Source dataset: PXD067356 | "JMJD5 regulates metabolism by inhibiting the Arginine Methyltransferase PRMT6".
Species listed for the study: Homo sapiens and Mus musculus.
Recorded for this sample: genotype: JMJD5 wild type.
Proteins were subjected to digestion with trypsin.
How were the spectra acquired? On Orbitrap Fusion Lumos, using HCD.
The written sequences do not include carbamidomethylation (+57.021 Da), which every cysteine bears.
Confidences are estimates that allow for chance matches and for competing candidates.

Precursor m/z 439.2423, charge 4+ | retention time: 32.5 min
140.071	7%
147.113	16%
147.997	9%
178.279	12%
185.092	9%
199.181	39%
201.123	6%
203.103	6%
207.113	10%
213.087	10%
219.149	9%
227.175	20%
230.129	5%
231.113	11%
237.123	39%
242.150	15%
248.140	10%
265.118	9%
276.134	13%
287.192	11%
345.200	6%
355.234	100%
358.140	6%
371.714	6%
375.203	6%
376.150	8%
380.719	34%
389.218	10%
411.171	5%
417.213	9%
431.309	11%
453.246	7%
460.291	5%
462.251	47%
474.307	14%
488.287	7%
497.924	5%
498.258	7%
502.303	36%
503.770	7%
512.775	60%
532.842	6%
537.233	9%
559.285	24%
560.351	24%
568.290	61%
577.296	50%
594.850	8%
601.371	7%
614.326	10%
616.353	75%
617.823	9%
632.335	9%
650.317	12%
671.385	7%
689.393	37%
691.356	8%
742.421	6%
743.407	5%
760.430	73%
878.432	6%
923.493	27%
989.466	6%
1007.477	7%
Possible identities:
#1 IIQFVETYAEERKK (secure, 99%)
Modifications: none; Chemical formula: C80H128N20O24; Monoisotopic mass: 1752.9410 Da; Cleavages seen: 11 of 13; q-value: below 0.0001
Fragment matches:
355.234 → b3
760.430 → y6
568.290 → y9-H2O++
512.775 → y8++
577.296 → y9++
462.251 → y7++
237.123 → internal-TY-CO
199.181 → a2
689.393 → y5
502.303 → b4
380.719 → y6++
923.493 → y7
560.351 → y4
227.175 → b2
147.113 → y1
242.150 → internal-IQ
474.307 → a4
276.134 → internal-QF
431.309 → y3
248.140 → internal-QF-CO
389.218 → internal-IQF
265.118 → internal-TY
617.823 → y10-H2O++
691.356 → y11-H2O++
488.287 → internal-IQFV
503.770 → y8-H2O++
671.385 → y5-H2O
601.371 → b5
453.246 → y7-H2O++
375.203 → internal-QFV
345.200 → y5++
742.421 → y6-H2O
371.714 → y6-H2O++
743.407 → y6-NH3